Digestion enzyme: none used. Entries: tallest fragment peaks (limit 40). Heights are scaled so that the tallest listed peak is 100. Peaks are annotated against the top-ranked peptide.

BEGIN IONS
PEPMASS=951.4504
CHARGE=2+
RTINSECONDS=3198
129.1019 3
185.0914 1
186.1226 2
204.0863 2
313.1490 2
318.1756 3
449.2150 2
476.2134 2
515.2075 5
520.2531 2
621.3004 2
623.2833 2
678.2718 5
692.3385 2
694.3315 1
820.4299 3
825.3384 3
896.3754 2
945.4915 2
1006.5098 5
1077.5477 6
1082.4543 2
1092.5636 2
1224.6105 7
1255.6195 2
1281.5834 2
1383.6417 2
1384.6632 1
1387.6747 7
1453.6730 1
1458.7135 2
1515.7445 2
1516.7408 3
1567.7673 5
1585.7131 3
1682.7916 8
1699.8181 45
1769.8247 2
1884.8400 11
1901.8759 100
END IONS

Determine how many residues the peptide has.
18 residues in total.

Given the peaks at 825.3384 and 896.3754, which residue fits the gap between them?
Taking the difference yields 71.0370, in agreement with alanine (A), residue mass 71.0371.

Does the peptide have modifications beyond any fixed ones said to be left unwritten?
No.

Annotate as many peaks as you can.
318.1756 y3, 449.2150 y4, 520.2531 y5, 621.3004 y6, 692.3385 y7, 820.4299 y8, 1006.5098 y9, 1077.5477 y10, 1224.6105 y11, 1387.6747 y12, 1458.7135 y13, 1515.7445 y14, 1699.8181 y16, 515.2075 b6, 678.2718 b7, 825.3384 b8, 896.3754 b9, 1082.4543 b10, 1281.5834 b12, 1453.6730 b14, 1769.8247 b17, 1682.7916 y16-NH3, 1901.8759 parent, 185.0914 int PS, 186.1226 int GK, 313.1490 int PSGA, 476.2134 int PSGAY, 623.2833 int PSGAYF

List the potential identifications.
SDPSGAYFAWKATAMGKN
Reliability: very strong, 99%

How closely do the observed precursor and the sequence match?
The error is +4.4 ppm, given a calculated m/z of 951.4462.

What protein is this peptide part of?
Proteasome subunit alpha type-2 (PSMA2, Q3T0Y5), residues 149 to 166; it is shared, with other genes numbering 1.